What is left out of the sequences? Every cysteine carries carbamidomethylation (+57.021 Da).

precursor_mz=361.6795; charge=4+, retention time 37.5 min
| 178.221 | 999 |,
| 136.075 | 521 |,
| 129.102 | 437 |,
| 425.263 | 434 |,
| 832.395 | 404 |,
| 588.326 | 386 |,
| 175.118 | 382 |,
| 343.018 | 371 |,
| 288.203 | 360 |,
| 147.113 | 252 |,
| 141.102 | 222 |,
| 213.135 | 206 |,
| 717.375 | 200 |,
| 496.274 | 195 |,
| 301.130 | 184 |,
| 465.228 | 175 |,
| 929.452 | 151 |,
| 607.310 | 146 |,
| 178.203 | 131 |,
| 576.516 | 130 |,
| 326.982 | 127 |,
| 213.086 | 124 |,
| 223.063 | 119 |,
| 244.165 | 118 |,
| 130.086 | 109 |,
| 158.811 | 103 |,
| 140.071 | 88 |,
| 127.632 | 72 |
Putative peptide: QK[GG]GSPDEYHLR (almost certain, 99%)
Calculated monoisotopic mass: 1442.6902 Da | Explained intensity: 49% | Bonds covered: 7 of 10 | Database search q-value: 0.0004 | Protein's organism: Homo sapiens | Residues whose order the peaks leave open: Q1-S4
Peak assignments: 136.08 (Y immonium); 175.12 (y1); 213.09 (int(PD)); 213.14 (y3++); 288.20 (y2); 301.13 (int(YH)); 425.26 (y3); 465.23 (y7++); 588.33 (y4); 717.38 (y5); 832.40 (y6); 929.45 (y7)

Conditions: Origin (species): Homo sapiens. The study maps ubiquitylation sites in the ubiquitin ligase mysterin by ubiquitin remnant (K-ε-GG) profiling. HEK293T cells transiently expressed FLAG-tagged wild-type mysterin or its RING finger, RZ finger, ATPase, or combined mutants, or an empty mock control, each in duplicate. Conditions of this sample: strain: HEK293T; material: cells; genotype: mysterin RZ finger mutant (H4509A) overexpression; extract: K-ε-GG ubiquitin remnant peptide enrichment. The peptides come from proteins digested with trypsin. Acquired on Orbitrap Fusion Lumos with HCD.